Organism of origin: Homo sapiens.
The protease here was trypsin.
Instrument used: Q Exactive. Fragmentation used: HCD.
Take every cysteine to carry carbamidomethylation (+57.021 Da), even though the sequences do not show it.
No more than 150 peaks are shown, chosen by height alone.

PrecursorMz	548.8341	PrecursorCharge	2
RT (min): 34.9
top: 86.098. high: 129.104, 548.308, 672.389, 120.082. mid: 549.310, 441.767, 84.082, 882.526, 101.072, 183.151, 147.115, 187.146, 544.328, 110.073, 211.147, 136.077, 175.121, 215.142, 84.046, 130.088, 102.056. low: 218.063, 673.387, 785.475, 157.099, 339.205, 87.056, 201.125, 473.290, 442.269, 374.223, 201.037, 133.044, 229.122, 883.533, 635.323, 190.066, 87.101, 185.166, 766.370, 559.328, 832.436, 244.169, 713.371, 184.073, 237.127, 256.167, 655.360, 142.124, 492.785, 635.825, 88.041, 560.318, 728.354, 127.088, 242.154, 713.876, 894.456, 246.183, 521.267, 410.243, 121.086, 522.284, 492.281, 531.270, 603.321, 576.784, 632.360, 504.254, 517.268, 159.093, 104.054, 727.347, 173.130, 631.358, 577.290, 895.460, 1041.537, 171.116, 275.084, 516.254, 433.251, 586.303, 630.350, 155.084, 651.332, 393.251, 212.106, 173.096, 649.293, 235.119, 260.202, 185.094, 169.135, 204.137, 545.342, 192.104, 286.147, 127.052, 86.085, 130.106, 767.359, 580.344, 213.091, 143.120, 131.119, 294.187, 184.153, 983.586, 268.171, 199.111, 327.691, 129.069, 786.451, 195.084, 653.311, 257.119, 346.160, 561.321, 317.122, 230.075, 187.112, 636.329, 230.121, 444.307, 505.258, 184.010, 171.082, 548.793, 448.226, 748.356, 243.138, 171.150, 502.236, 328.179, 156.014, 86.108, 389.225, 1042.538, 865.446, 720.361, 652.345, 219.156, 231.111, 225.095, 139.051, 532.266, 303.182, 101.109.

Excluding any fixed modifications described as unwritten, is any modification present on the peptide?
Nope.

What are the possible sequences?
ITPLQAVAQR [secure]

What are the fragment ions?
84.05 → immonium Q-NH3
86.10 → immonium L/I
87.10 → immonium L/I isotope
101.07 → immonium Q
175.12 → y1
187.15 → a2
215.14 → b2
242.15 → AVA internal
294.19 → b3-H2O
303.18 → y2
328.18 → y6-NH3(2+)
339.21 → PLQ internal
374.22 → y3
410.24 → PLQA internal
433.25 → y8-NH3(2+)
441.77 → y8(2+)
442.27 → y8(2+) isotope
473.29 → y4
544.33 → y5
655.36 → y6-NH3
672.39 → y6
673.39 → y6 isotope
785.48 → y7
882.53 → y8
883.53 → y8 isotope
983.59 → y9

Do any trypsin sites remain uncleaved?
The peptide contains none.

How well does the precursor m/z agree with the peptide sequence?
Error in ppm: +12.4 (calculated m/z 548.8273).

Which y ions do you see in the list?
y1, y2, y3, y4, y5, y6, y7, y8 and y9.

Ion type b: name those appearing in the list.
b2.